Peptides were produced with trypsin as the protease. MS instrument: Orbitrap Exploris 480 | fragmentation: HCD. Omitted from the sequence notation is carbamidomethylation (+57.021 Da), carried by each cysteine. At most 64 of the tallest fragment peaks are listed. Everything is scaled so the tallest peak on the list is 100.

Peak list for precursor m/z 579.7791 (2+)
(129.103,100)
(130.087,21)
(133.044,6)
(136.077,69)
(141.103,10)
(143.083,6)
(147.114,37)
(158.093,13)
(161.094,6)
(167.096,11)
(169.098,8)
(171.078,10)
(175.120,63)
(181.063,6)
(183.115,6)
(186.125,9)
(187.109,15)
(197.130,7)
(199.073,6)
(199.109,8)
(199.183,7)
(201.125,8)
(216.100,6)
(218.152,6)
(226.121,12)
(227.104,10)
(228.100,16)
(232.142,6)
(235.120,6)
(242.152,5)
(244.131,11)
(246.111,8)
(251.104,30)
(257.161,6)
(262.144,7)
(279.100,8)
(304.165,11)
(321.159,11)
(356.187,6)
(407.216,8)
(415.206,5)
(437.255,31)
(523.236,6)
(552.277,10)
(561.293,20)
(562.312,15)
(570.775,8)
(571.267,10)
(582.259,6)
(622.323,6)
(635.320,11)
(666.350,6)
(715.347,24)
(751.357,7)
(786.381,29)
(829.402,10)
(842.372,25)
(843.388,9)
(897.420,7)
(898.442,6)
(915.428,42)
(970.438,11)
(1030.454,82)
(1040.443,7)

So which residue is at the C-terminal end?
Arginine (R)

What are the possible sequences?
1. KDEAYDYVR: very strong, 99%

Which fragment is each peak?
1030.45,y8
136.08,Imm-Y
175.12,y1
915.43,y7
437.26,y3
251.10,YD-28 internal
786.38,y6
715.35,y5
158.09,y1-17
226.12,b2-18
244.13,b2
227.10,b2-17
571.27,precursor-17(2+)
552.28,y4
570.78,precursor-18(2+)
279.10,YD internal
897.42,y7-18
257.16,y2-17

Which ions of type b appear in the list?
b2.